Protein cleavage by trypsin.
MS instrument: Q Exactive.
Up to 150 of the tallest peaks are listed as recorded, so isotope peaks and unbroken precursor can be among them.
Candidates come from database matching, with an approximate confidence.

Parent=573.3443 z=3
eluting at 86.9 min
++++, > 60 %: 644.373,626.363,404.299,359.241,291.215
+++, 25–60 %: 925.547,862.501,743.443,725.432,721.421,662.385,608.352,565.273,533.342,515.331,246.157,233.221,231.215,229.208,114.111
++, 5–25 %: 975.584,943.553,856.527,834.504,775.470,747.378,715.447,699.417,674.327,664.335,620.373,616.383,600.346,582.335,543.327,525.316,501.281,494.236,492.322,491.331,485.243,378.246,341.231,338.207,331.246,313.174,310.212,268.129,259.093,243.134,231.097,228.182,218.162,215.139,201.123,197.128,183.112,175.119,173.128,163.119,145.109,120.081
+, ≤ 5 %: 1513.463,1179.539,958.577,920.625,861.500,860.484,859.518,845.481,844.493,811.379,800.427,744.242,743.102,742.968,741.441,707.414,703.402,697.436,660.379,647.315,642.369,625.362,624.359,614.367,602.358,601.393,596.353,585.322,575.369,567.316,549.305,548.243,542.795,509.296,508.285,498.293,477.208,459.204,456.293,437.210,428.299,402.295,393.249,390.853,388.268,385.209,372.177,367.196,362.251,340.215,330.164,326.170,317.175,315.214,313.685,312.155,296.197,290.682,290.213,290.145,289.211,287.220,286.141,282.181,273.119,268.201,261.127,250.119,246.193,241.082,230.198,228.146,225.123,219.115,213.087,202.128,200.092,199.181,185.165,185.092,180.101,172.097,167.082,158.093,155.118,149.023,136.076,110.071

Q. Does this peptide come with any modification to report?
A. Affirmative: an iTRAQ 4-plex tag on the N-terminus and an iTRAQ 4-plex tag on K13.

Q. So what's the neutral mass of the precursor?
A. Result 1717.011 Da; calc: (m/z − 1.00728) × 3.

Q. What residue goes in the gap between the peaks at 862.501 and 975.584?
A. Subtraction gives 113.083, which matches the residue mass of leucine or isoleucine (L/I) (113.084).

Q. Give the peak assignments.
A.
291.215: y1 +K[+144.1021]
404.299: y2 +L
533.342: y3 +E
662.385: y4 +E
775.470: y5 +L
862.501: y6 +S
975.584: y7 +L
246.157: b1 +[+144.1021]-T
359.241: b2 +I
456.293: b3 +P
543.327: b4 +S
644.373: b5 +T
743.443: b6 +V
856.527: b7 +L
943.553: b8 +S
515.331: y3-H2O
844.493: y6-H2O
845.481: y6-NH3
341.231: b2-H2O
525.316: b4-H2O
626.363: b5-H2O
725.432: b6-H2O
925.547: b8-H2O
218.162: a1
331.246: a2
428.299: a3
715.447: a6
859.518: prec^2
167.082: int PS-H2O
173.128: int TV-CO
183.112: int TV-H2O
185.092: int PS
201.123: int TV
215.139: int LE-CO
225.123: int LE-H2O
231.097: int EE-CO
241.082: int EE-H2O
243.134: int LE
259.093: int EE
268.129: int PST-H2O
286.141: int PST
312.155: int SLE-H2O
330.164: int SLE
372.177: int LEE
385.209: int PSTV
498.293: int PSTVL
585.322: int PSTVLS
145.109: tag ion
114.111: reporter
202.128: int TV iso1

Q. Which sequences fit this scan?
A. [+144.1021]-TIPSTVLSLEELK[+144.1021] - 0.99

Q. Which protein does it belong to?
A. Twitching motility protein (pilT, Q06581), residues 125 to 137 (not unique: other genes encoding it, 1).

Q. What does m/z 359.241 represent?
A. The identity of the m/z 359.241 peak is b2: the first 2 residues (TI), charge 1+.